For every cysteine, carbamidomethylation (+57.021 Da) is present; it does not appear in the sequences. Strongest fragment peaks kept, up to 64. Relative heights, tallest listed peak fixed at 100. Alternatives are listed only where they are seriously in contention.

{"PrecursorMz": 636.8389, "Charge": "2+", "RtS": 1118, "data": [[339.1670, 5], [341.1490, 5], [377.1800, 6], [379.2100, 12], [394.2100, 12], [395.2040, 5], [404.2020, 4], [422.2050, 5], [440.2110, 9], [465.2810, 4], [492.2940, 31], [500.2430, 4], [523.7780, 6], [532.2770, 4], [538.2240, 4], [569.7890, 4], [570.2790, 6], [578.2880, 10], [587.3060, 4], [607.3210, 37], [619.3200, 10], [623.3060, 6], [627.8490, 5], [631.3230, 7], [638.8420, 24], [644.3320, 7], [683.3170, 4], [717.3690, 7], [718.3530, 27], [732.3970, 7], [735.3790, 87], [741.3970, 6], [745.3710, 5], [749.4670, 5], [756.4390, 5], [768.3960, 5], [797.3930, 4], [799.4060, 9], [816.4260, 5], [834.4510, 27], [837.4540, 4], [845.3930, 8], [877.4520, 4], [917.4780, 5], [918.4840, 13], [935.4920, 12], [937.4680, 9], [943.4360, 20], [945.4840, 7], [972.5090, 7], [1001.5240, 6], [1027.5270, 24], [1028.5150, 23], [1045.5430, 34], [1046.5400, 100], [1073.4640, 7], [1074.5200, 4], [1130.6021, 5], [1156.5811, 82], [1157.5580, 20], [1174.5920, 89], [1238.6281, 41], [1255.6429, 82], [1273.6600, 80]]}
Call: not identified

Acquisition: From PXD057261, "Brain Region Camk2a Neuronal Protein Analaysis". The specimen is from Mus musculus. Recorded for this sample: extract: BONCAT-labelled protein enrichment (DBCO beads). Proteins were proteolysed with trypsin. Tandem mass spectra were obtained on timsTOF Pro.